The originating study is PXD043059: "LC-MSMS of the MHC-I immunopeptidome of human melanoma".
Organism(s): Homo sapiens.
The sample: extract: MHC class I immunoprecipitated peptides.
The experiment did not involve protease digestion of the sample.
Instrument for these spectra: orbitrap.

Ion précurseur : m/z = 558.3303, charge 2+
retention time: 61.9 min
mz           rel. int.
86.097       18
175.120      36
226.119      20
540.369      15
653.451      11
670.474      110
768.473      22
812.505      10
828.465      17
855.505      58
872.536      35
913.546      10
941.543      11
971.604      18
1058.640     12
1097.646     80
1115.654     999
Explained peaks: {"175.120": "y_1 +R", "670.474": "y_5", "872.536": "y_7 +SD", "971.604": "y_8 +V", "1058.640": "y_9 +S", "828.465": "b_8", "941.543": "b_9 +L", "540.369": "y_4-NH3", "653.451": "y_5-NH3", "768.473": "y_6-NH3", "855.505": "y_7-NH3", "226.119": "b_3-H2O", "913.546": "a_9", "1115.654": "prec", "86.097": "imm(L/I)"}
Interpretation: GSVSDIIRLR
Assignment confidence: almost certain
Mods: none
Formula: C47H86N16O15
Cleavages seen: 6 of 9
Residues the ladder does not order: S4-D5, I6-R8